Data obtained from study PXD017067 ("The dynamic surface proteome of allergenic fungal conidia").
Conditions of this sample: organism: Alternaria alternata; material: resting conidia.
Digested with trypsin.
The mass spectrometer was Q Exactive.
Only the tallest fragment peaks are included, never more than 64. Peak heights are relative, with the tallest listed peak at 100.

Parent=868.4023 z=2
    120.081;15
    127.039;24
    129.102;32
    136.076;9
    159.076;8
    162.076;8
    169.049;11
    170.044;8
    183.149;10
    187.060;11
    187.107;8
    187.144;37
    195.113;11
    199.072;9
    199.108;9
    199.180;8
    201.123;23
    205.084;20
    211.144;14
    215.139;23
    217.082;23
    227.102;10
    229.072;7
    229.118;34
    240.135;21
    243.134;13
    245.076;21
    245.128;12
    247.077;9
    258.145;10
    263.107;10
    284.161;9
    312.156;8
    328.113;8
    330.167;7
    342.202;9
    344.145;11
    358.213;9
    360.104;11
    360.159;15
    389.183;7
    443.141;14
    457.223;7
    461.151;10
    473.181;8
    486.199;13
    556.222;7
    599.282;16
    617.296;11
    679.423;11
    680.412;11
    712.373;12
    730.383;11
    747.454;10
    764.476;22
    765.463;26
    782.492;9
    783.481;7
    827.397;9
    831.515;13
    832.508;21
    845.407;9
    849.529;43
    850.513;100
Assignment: EKMDLIDLDEDTIDA, probability 0.90
Mods: none; Share of listed intensity explained: 14%; Measured neutral mass: 1734.790 Da; Peptide ends: one end was not made by the enzyme
Annotated peaks:
    120.081;15 ?
    127.039;24 ?
    129.102;32 ?
    136.076;9 ?
    159.076;8 ?
    162.076;8 ?
    169.049;11 ?
    170.044;8 ?
    183.149;10 ?
    187.060;11 ?
    187.107;8 ?
    187.144;37 ?
    195.113;11 ?
    199.072;9 ?
    199.108;9 ?
    199.180;8 ?
    201.123;23 ?
    205.084;20 y2
    211.144;14 ?
    215.139;23 ?
    217.082;23 ?
    227.102;10 ?
    229.072;7 ?
    229.118;34 ?
    240.135;21 b2-H2O
    243.134;13 ?
    245.076;21 ?
    245.128;12 ?
    247.077;9 ?
    258.145;10 b2
    263.107;10 ?
    284.161;9 ?
    312.156;8 ?
    328.113;8 ?
    330.167;7 ?
    342.202;9 ?
    344.145;11 ?
    358.213;9 ?
    360.104;11 ?
    360.159;15 ?
    389.183;7 b3
    443.141;14 ?
    457.223;7 ?
    461.151;10 ?
    473.181;8 ?
    486.199;13 b4-H2O
    556.222;7 ?
    599.282;16 b5-H2O
    617.296;11 b5
    679.423;11 ?
    680.412;11 ?
    712.373;12 b6-H2O
    730.383;11 b6
    747.454;10 ?
    764.476;22 ?
    765.463;26 ?
    782.492;9 ?
    783.481;7 ?
    827.397;9 b7-H2O
    831.515;13 ?
    832.508;21 ?
    845.407;9 b7
    849.529;43 ?
    850.513;100 ?